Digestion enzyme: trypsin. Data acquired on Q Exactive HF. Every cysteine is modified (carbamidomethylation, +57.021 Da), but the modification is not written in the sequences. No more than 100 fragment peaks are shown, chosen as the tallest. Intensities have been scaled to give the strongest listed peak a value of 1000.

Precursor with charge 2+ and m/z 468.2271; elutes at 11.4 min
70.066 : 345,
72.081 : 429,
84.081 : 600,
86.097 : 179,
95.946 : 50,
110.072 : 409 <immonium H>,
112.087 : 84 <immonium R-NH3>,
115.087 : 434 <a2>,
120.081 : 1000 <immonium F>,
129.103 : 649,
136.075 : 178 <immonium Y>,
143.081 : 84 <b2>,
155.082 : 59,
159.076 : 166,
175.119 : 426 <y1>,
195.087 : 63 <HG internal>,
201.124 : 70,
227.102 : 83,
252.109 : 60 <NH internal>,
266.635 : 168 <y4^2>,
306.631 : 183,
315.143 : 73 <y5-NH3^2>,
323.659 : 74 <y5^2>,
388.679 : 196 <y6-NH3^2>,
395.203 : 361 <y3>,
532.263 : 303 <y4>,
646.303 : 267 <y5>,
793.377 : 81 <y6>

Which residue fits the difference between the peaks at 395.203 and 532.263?
Observed difference: 137.060. Matching residue: histidine (H). Residue mass: 137.059.

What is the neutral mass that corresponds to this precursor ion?
934.440 Da, which is the difference m/z − 1.00728 multiplied by 2.

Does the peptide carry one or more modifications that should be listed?
No modifications to list.

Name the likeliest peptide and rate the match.
AAFNHGYR, probability 98%

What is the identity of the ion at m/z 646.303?
m/z 646.303, ion y5, the last 5 residues (NHGYR), charge 1+.